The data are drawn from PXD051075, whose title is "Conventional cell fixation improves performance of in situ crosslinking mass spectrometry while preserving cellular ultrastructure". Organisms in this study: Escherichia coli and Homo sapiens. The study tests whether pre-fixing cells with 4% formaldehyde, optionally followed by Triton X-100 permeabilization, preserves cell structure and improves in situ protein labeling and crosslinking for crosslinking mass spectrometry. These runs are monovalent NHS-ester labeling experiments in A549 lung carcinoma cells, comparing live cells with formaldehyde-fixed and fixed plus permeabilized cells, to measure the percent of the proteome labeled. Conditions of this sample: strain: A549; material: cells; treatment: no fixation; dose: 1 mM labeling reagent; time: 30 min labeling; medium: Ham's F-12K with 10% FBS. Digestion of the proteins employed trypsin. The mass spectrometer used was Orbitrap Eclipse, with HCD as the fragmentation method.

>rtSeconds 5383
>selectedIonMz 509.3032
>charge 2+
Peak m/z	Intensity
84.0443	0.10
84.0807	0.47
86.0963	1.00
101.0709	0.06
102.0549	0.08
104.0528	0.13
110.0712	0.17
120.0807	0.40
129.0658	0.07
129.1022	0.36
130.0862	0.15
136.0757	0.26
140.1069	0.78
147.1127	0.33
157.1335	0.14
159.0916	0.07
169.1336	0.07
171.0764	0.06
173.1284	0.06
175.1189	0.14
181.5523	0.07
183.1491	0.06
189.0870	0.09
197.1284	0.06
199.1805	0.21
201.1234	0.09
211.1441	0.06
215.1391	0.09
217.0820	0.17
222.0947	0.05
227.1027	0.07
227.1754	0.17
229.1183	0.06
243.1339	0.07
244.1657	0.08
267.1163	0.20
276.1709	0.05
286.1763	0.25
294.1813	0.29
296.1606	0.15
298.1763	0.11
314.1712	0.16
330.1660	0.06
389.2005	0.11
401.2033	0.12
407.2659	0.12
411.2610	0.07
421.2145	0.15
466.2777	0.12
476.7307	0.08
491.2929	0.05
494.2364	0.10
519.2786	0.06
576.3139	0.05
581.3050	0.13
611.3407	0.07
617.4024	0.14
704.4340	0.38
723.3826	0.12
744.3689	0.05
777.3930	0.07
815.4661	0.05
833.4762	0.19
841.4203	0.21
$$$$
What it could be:
* K[Propionyl]ESPLLFK (fair)
* [Propionyl]-KESPLLFK (speculative)
Same sequence; the site is what is uncertain.
Protein match: Moesin (MSN, P26038)
Protein's organism: Homo sapiens
Measured neutral mass: 1016.592 Da
Ion assignments for the leading candidate:
imm. E-H2O: 84.0443
imm. K-NH3: 84.0807
imm. L/I: 86.0963
imm. E: 102.0549
imm. F: 120.0807
y1-H2O: 129.1022
y1-NH3: 130.0862
y1: 147.1127
a1: 157.1335
y2-H2O: 276.1709
a2: 286.1763
y2: 294.1813
b2-H2O: 296.1606
int(SPL): 298.1763
b2: 314.1712
b3: 401.2033
y3: 407.2659
int(SPLL): 411.2610
b5: 611.3407
y5: 617.4024
y6: 704.4340
y7-H2O: 815.4661
y7: 833.4762